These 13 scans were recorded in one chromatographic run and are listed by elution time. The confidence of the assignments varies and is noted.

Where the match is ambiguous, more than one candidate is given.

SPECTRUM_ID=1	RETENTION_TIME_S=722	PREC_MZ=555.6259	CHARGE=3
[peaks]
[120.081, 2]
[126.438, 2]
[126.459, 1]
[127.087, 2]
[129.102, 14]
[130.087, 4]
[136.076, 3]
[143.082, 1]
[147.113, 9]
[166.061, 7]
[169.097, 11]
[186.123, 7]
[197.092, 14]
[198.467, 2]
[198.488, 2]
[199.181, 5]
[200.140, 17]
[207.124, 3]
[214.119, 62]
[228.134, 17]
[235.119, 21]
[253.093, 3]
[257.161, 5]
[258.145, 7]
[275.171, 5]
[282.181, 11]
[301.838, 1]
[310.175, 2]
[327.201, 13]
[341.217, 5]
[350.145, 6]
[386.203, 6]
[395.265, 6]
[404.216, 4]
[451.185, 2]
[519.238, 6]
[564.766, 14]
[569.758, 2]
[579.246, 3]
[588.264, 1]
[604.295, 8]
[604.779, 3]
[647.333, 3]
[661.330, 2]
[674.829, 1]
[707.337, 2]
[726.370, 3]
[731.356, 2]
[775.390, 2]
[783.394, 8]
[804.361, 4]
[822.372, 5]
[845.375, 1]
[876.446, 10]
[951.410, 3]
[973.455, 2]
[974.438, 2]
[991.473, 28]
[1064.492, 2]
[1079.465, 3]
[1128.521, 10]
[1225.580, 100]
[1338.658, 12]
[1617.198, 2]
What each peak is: y1 +K (147.113); y2 +Q (275.171); y3 +E (404.216); y4 +D (519.238); y5 +K (647.333); y6 +Q (775.390); y7 +T (876.446); y8 +D (991.473); y9 +H (1128.521); y9++ (564.766); y10 +P (1225.580); y11 +L (1338.658); y12++ +I (726.370); y13++ +N (783.394); b2 +VN (214.119); b3 +I (327.201); y1-H2O (129.102); y1-NH3 (130.087); y2-H2O (257.161); y2-NH3 (258.145); y3-H2O (386.203); y8-H2O (973.455); y8-NH3 (974.438); y10-H2O++ (604.295); y10-NH3++ (604.779); y11-NH3++ (661.330); b2-NH3 (197.092); b3-NH3 (310.175); a2 (186.123); int. NI-CO (200.140); int. PH-CO (207.124); int. NI (228.134); int. PH (235.119); int. HD (253.093); int. NIL (341.217); int. PHD (350.145); int. PHDTQ (579.246)
Match: VNILPHDTQKDEQK - 99%

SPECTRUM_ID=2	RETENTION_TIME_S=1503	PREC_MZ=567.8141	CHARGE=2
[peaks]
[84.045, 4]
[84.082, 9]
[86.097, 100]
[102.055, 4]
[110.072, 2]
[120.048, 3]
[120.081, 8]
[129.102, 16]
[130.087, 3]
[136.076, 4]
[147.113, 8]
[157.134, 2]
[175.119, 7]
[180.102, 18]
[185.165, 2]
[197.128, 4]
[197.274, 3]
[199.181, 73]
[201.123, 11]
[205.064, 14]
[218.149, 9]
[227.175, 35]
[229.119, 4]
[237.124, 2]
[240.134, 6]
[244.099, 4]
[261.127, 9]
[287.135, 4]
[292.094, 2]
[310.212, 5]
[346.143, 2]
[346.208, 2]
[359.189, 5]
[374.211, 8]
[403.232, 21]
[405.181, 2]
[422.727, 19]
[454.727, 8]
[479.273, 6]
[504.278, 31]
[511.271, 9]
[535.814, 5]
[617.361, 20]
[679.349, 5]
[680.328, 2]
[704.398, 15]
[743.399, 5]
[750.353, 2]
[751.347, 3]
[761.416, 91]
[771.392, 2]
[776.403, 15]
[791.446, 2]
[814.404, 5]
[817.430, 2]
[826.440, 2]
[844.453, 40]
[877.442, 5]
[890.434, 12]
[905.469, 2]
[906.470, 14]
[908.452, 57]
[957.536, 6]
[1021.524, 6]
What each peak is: y1 +K (147.113); y2 +A (218.149); y3 +Q (346.208); y4 +G (403.232); y5 +T (504.278); y6 +I (617.361); y7 +S (704.398); y8 +G (761.416); y9 +M(+15.99) (908.452); y9++ (454.727); y10 +L (1021.524); y10++ (511.271); b2 +IL (227.175); b3 +M(+15.99) (374.211); y1-H2O (129.102); y1-NH3 (130.087); y2-NH3 (201.123); y8-H2O (743.399); y9-CH4SO (844.453); y9-H2O (890.434); y9-CH4SO++ (422.727); y10-CH4SO (957.536); y10-CH4SO++ (479.273); b3-CH4SO (310.212); a2 (199.181); precursor-CH4SO++ (535.814); int. M(+15.99)G (205.064); int. LM(+15.99) (261.127); int. TGQ (287.135); int. M(+15.99)GS (292.094); int. LM(+15.99)GS (405.181); immonium Q-NH3 (84.045); immonium K-NH3 (84.082); immonium L/I (86.097)
Match: ILM(+15.99)GSITGQAK - 99%

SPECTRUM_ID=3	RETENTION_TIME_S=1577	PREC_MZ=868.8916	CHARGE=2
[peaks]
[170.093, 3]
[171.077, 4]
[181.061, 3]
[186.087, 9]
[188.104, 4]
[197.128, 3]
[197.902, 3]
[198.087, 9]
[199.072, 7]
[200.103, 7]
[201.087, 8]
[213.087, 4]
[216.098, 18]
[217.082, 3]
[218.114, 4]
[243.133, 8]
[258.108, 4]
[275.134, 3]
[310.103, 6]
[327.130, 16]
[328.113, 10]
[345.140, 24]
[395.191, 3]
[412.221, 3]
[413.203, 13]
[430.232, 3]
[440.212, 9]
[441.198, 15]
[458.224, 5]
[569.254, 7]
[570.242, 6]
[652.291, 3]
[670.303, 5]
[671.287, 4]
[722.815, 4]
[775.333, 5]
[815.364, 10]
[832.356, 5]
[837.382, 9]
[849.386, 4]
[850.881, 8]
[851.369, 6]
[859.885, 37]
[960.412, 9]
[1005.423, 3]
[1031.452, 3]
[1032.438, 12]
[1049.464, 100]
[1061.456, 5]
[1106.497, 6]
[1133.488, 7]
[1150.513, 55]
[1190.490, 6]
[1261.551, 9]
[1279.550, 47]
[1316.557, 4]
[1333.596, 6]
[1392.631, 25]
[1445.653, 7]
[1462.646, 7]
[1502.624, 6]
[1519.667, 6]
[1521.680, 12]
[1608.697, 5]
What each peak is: y2 +QA (218.114); y3 +G (275.134); y7 (837.382); y9 +PD (1049.464); y10 +T (1150.513); y11 +E (1279.550); y12 +I (1392.631); y13 +E (1521.680); y14 +S (1608.697); b2 +QS (216.098); b3 +E (345.140); b4 +I (458.224); b11 (1333.596); b12 +E (1462.646); b13 +G (1519.667); y2-H2O (200.103); y2-NH3 (201.087); y3-NH3 (258.108); y9-H2O (1031.452); y9-NH3 (1032.438); y10-NH3 (1133.488); y11-H2O (1261.551); b2-H2O (198.087); b2-NH3 (199.072); b3-H2O (327.130); b3-NH3 (328.113); b4-H2O (440.212); b4-NH3 (441.198); b5-H2O (569.254); b5-NH3 (570.242); b6-H2O (670.303); b6-NH3 (671.287); b12-H2O++ (722.815); b13-NH3 (1502.624); b14-H2O++ (815.364); a2 (188.104); a4 (430.232); precursor-H2O++ (859.885); int. GQ (186.087); int. PD (213.087); int. SE (217.082); int. EI (243.133); int. PDRYNE (775.333)
Match: QSEIETPDRYNEGQA - 99%

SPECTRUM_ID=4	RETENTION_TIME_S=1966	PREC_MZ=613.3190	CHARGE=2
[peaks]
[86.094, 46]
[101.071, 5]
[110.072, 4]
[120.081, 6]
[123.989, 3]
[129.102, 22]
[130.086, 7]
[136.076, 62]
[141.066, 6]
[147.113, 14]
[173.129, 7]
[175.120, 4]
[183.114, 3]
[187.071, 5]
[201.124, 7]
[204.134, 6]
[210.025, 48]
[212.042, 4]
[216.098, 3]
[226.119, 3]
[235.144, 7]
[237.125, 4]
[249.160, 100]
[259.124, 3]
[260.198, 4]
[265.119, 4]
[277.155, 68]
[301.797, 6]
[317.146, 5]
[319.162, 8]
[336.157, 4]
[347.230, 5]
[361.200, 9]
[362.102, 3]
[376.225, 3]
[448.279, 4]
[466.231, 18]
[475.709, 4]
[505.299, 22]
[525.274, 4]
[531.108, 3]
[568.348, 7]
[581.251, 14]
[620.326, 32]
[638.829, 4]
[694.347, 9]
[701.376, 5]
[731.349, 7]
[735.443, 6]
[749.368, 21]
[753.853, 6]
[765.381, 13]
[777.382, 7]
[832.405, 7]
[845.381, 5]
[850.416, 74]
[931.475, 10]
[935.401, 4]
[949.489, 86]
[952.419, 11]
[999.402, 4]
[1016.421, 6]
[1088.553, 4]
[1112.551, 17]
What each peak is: y1 +K (147.113); y2 +L (260.198); y3 +S (347.230); y4 +T (448.279); y5 +G (505.299); y6 +N(+0.98) (620.326); y7 +E (749.368); y8 +T (850.416); y9 +V (949.489); y10 +Y (1112.551); b2 +IY (277.155); b3 +V (376.225); y1-H2O (129.102); y1-NH3 (130.086); y8-H2O (832.405); y9-H2O (931.475); a2 (249.160); int. VT-CO (173.129); int. VT-H2O (183.114); int. VT (201.124); immonium L/I (86.094); immonium Y (136.076)
Match: IYVTEN(+0.98)GTSLK - 99%

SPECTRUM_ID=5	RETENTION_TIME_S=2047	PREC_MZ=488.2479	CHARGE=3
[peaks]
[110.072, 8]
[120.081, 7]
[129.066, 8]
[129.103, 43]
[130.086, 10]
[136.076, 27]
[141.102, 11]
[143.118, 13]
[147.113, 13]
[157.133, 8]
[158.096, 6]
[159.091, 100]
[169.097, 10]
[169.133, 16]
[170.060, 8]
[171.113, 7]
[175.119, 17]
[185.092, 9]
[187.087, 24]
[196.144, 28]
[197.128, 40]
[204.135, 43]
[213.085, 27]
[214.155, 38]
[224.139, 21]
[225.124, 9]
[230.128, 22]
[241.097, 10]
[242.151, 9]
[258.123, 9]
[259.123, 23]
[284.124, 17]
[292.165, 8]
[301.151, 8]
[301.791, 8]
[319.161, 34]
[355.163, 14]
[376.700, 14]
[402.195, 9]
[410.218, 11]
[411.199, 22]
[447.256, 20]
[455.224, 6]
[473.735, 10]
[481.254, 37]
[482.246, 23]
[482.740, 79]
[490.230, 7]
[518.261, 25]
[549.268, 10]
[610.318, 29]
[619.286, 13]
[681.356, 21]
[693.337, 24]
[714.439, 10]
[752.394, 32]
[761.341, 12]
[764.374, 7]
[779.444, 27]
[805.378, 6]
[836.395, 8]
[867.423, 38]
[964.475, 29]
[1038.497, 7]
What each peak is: y1 +K (147.113); y2 +G (204.135); y3 +N(+0.98) (319.161); y4 +K (447.256); y5 +Y (610.318); y6 +A (681.356); y7 +A (752.394); y7++ (376.700); y8 +D (867.423); y9 +P (964.475); y9++ (482.740); y10++ +A (518.261); b2 +QL (242.151); y1-H2O (129.103); y1-NH3 (130.086); y3-H2O (301.151); y9-H2O++ (473.735); b2-H2O (224.139); b2-NH3 (225.124); b3-H2O (410.218); b3-NH3 (411.199); b4-H2O (481.254); b6-H2O (693.337); b7-H2O (764.374); b8-NH3 (836.395); a2 (214.155); precursor-H2O+++ (482.246); int. AP-CO (141.102); int. AP (169.097); int. PD-CO (185.092); int. PD (213.085); int. WA-CO (230.128); int. WA (258.123); int. APD (284.124); int. YK (292.165); int. APDA (355.163); immonium Y (136.076); immonium W (159.091)
Match: QLWAPDAAYKN(+0.98)GK - 99%

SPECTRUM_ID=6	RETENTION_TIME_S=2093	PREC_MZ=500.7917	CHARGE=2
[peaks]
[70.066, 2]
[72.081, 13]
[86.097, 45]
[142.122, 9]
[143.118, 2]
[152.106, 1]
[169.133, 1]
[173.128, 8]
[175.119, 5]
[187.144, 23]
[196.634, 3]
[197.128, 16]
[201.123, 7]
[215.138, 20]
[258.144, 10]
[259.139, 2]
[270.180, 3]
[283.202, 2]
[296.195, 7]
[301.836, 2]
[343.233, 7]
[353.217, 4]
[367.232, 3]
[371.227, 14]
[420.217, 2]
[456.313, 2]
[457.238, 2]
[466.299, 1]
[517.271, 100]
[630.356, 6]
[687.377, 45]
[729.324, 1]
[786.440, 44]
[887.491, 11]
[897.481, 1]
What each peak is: y1 +R (175.119); y4 +SSA (420.217); y5 +P (517.271); y5++ (259.139); y6 +I (630.356); y7 +G (687.377); y8 +V (786.440); y9 +T (887.491); b2 +IT (215.138); b4 +VG (371.227); b2-H2O (197.128); b3-H2O (296.195); b4-H2O (353.217); b5-H2O (466.299); a2 (187.144); a4 (343.233); int. TV-CO (173.128); int. TV (201.123); int. TVG (258.144); int. VGI (270.180); int. VGIP (367.232); immonium P (70.066); immonium V (72.081); immonium L/I (86.097)
Match: ITVGIPSSAR - 99%

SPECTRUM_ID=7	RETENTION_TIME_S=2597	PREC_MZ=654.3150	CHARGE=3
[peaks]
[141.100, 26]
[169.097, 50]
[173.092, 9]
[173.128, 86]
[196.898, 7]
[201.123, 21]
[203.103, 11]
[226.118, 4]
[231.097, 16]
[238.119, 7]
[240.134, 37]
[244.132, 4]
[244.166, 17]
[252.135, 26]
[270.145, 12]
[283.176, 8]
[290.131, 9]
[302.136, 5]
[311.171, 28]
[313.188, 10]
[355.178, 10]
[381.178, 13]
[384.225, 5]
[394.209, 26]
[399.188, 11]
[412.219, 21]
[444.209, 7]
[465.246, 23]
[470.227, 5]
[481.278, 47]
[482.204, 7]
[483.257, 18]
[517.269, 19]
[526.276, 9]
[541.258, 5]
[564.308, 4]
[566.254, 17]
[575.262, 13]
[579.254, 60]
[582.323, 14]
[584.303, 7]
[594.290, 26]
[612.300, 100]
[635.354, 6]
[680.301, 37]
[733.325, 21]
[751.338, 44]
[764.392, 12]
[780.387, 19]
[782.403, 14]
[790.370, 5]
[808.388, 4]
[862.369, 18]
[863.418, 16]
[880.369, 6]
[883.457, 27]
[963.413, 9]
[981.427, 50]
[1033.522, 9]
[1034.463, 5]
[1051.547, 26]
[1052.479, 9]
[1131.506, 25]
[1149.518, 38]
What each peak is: y2 +PK (244.166); y4 +AS(+79.97) (482.204); y5 +P (579.254); y5++ (290.131); y6 +T (680.301); y7 +A (751.338); y9 +TE (981.427); y11 +PA (1149.518); y11++ (575.262); b2 +SI (201.123); y3-H3PO4 (313.188); y4-H3PO4 (384.225); y5-H3PO4 (481.278); y6-H3PO4 (582.323); y7-H2O (733.325); y8-H3PO4 (782.403); y8-H2O (862.369); y9-H3PO4 (883.457); y9-H2O (963.413); y10-H2O (1034.463); y11-H3PO4 (1051.547); y11-H2O (1131.506); y11-H3PO4++ (526.276); y11-H2O++ (566.254); a2 (173.128); int. PA (169.097); int. AT (173.092); int. TE-CO (203.103); int. TE (231.097); int. PAA (240.134); int. PAT-H2O (252.135); int. PAT (270.145); int. TAE (302.136); int. PAAA (311.171); int. TAEP (399.188); int. PAAAT (412.219); int. PATEA (470.227); int. PAAATA (483.257)
Match: SIPAAATAEPATEATPAS(+79.97)PK - 98%

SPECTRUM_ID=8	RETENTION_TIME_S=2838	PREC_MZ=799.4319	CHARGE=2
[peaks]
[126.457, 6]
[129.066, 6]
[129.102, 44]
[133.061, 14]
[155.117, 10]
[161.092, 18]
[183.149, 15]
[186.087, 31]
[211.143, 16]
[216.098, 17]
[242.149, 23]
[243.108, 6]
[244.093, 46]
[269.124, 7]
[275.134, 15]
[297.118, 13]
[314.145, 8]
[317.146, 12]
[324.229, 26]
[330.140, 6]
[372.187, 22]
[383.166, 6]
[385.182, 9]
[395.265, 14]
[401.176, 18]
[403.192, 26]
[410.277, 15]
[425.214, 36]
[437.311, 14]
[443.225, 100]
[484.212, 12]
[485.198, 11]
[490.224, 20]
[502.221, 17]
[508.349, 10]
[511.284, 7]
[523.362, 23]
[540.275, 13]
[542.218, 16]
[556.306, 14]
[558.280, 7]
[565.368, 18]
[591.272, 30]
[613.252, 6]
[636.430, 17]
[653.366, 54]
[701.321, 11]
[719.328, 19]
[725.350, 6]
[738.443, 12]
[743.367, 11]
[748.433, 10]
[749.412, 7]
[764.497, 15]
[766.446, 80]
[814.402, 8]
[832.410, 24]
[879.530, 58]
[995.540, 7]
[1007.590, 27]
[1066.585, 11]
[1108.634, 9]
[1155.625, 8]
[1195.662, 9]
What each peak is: y2 +AA (161.092); y4 +GG (275.134); y5 +Q (403.192); y6 +S (490.224); y7 +T (591.272); y8 +Q (719.328); y9 +L (832.410); y12 +PII (1155.625); b2 +DQ (244.093); b3 +K (372.187); b4 +A (443.225); b5 +P (540.275); b6 +I (653.366); b7 +I (766.446); b8 +L (879.530); b9 +Q (1007.590); b10 +T (1108.634); b11 +S (1195.662); y8-H2O (701.321); y9-H2O (814.402); b4-H2O (425.214); b7-H2O (748.433); b7-NH3 (749.412); a2 (216.098); int. GA (129.066); int. PI-CO (183.149); int. QG (186.087); int. PI (211.143); int. LQ (242.149); int. QGG (243.108); int. QGGA (314.145); int. QTS (317.146); int. PII (324.229); int. SQGG (330.140); int. APII (395.265); int. KAPI (410.277); int. PIIL (437.311); int. PIILQ (565.368)
Match: DQKAPIILQTSQGGAA - 99%

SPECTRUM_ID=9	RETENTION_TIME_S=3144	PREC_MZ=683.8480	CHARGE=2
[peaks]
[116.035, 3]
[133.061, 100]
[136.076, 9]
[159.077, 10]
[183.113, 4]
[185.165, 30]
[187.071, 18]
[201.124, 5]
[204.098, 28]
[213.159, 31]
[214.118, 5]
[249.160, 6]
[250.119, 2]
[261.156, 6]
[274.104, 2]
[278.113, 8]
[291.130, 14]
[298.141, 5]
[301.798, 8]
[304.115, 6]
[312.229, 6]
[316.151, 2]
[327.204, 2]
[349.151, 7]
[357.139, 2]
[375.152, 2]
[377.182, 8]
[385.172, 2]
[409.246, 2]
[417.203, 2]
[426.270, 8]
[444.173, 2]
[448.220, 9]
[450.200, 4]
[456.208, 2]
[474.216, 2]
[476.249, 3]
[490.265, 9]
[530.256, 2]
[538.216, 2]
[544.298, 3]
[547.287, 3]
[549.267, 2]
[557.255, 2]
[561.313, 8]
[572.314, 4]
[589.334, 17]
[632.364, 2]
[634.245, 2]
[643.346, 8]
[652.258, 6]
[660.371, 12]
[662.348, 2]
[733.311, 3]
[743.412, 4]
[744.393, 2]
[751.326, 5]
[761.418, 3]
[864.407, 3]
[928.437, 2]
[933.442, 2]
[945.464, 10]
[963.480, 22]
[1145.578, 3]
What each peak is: y1 +N (133.061); y2 +A (204.098); y3 +S (291.130); b2 +VI (213.159); b3 +V (312.229); b4 +N (426.270); b5 +Y (589.334); b6 +A (660.371); b7 +T (761.418); b9 +SD (963.480); y1-NH3 (116.035); y2-NH3 (187.071); y3-NH3 (274.104); b4-NH3 (409.246); b6-NH3 (643.346); b7-H2O (743.412); b7-NH3 (744.393); b9-H2O (945.464); b11-H2O (1145.578); a2 (185.165); int. SA (159.077); int. IS-H2O (183.113); int. IS (201.124); int. VN (214.118); int. NY-CO (250.119); int. NY (278.113); int. SDI-H2O (298.141); int. TSD (304.115); int. SDI (316.151); int. IVN (327.204); int. NYA (349.151); int. ATSD (375.152); int. VNY (377.182); int. VNYA (448.220); int. NYAT (450.200); int. IVNY (490.265); immonium Y (136.076)
Match: VIVNYATSDISAN - 99%

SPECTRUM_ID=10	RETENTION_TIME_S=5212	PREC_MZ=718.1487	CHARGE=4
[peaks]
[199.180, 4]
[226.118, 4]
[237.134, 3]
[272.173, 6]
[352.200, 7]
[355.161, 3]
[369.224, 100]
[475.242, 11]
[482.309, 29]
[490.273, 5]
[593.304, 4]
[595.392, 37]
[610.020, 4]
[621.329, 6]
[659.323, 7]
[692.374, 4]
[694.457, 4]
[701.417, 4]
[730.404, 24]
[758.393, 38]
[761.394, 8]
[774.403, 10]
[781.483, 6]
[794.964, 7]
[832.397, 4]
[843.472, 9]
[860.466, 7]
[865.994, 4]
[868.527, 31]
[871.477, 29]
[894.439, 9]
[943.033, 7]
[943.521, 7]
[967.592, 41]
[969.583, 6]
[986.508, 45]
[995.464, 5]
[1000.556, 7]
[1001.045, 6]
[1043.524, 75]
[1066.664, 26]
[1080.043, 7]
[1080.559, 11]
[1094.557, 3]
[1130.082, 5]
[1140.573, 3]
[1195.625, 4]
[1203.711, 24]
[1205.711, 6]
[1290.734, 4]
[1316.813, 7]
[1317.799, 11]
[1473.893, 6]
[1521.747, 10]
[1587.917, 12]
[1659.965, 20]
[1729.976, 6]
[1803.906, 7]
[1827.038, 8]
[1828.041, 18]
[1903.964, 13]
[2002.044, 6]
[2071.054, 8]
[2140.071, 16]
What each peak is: y2 +PR (272.173); y3 +P (369.224); y4 +I (482.309); y5 +L (595.392); y6 +V (694.457); y7 +S (781.483); y8 +S (868.527); y9 +V (967.592); y10 +V (1066.664); y11 +H (1203.711); y12 +I (1316.813); y15 +DGV (1587.917); y17 +AA (1729.976); y18 +P (1827.038); b4 (475.242); b6 +PS (659.323); b7 +V (758.393); b8 +L (871.477); b9 +D (986.508); b10 +G (1043.524); b11 +P (1140.573); b18 (1803.906); b20 +VV (2002.044); y3-NH3 (352.200); b21-H2O (2071.054); b22-NH3++ (1080.043); int. GPA (226.118); int. HV (237.134); int. PAAD (355.161)
Match: GFNRPSVLDGPAADGVIHVVSSVLIPPR - 99%

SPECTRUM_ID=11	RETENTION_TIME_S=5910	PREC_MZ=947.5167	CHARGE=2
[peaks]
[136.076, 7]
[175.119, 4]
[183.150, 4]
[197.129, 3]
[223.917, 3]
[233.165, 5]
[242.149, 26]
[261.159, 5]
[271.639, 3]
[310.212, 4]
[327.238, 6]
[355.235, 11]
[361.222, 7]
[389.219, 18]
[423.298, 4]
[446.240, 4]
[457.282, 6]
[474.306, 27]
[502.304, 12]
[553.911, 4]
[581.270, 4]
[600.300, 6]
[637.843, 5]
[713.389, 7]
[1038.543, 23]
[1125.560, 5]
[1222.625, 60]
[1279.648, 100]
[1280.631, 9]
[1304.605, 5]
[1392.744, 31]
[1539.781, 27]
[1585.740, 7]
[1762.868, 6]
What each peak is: y6 (600.300); y7 +I (713.389); y10 +PEV (1038.543); y11 +S (1125.560); y12 +P (1222.625); y13 +G (1279.648); y14 +I (1392.744); y15 +F (1539.781); b3 +AGL (242.149); b4 +I (355.235); b5 +F (502.304); a4 (327.238); a5 (474.306); int. IF-CO (233.165); int. IF (261.159)
Match: AGLIFIGPSPEVIDALGD(-18.01)K - 45%; alternatively AGLIFIGPSPEVID(-18.01)ALGDK - 40%; alternatively something else - 15%
Too few site-determining ions to place the modification firmly.

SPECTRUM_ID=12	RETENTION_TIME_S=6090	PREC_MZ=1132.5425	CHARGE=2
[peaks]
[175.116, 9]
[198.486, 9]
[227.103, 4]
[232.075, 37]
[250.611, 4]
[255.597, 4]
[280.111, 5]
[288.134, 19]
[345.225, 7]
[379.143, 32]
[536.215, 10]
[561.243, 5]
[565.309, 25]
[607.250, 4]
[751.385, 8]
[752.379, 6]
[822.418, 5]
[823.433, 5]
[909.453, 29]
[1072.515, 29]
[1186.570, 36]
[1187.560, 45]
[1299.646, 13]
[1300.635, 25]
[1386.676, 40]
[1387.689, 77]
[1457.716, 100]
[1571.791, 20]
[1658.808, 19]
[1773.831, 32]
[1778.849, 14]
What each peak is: y1 +R (175.116); y3 +GL (345.225); y5 +GY (565.309); y6 +W (751.385); y7 +A (822.418); y8 +S (909.453); y9 +Y (1072.515); y10 +N (1186.570); y11 +L (1299.646); y12 +S (1386.676); y13 +A (1457.716); b2 +AC(+57.02) (232.075); b3 +F (379.143); b5 +LD (607.250); int. C(+57.02)FLD (536.215)
Match: AC(+57.02)FLDSLASLNYSAWGYGLR - 99%

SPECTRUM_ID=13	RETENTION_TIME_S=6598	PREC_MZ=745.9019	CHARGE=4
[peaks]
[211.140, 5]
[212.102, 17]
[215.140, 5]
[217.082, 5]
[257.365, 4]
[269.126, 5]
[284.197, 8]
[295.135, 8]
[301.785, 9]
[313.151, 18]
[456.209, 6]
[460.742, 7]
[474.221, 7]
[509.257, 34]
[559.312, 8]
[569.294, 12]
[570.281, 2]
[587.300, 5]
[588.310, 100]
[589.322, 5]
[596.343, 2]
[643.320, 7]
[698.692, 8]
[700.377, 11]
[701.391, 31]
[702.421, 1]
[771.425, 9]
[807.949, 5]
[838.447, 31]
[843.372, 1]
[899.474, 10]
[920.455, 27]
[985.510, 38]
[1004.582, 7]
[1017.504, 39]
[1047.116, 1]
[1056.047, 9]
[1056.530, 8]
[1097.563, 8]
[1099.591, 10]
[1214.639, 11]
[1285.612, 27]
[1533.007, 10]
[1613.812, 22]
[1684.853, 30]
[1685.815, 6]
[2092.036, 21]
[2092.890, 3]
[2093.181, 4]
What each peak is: y5 (588.310); y6 +L (701.391); y7 +H (838.447); y8 +F (985.510); y14 (1613.812); y15 +A (1684.853); y16++ +L (899.474); b5 (474.221); b6 +L (587.300); b7 +I (700.377); b8 +A (771.425); y19-H2O (2092.036); b5-H2O (456.209); b6-H2O (569.294); int. PN (212.102); int. SE (217.082); int. IAV (284.197); int. PNT (313.151)
Match: SGSELLIAVPNTLASEAIDIFHLPSQTR isolated at M+1 - 90%

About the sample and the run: This sample is of Sordaria macrospora origin. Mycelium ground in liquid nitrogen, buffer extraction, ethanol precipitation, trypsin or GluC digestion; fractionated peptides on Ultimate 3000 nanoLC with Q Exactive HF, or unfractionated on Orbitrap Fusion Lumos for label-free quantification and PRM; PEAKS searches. Recorded for this sample: strain: R19027 (wild type); genotype: wild type; genome: PRJNA391581; material: mycelium; time: 7 days; medium: BMM liquid medium; method: trypsin digestion, pH 8. The protein sample was treated with trypsin for digestion.